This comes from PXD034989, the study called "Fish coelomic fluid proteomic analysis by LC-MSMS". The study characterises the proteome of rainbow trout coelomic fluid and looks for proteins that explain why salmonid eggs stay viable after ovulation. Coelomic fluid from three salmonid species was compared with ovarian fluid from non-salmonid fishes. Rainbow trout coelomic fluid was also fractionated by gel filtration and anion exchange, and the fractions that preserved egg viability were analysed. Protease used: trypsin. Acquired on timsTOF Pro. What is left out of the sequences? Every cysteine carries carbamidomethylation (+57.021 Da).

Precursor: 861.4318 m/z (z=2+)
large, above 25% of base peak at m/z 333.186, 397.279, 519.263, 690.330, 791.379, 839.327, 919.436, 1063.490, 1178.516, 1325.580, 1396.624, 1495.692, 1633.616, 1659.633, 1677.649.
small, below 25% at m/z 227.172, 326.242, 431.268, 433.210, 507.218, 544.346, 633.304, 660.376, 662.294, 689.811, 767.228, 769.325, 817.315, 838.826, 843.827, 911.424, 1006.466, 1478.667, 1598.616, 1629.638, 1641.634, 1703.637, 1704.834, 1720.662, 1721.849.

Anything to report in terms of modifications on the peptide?
No.

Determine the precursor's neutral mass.
1720.849 Da, where the mass equals 2 times (m/z − 1.00728).

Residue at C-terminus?
Arginine (R)

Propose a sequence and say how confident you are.
  IIVAFDGSQTGNWTGR: 99%

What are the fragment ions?
333.186 y3
519.263 y4
633.304 y5
690.330 y6
791.379 y7
919.436 y8
1006.466 y9
1063.490 y10
1178.516 y11
1325.580 y12
1396.624 y13
1495.692 y14
227.172 b2
326.242 b3
397.279 b4
544.346 b5
689.811 y13-H2O 2+
1478.667 y14-NH3
1721.849 precursor

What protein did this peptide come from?
Coagulation factor XIII A chain-like (LOC106578576, A0ABM3DH39, Salmo salar), residues 124 to 139; number of other genes with the same peptide: 2.

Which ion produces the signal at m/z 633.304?
That's y5 at m/z 633.304, in other words the last 5 residues (NWTGR), charge 1+.

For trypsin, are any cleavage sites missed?
No site was missed.

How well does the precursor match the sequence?
The error is -2.5 ppm, given a calculated m/z of 861.4339.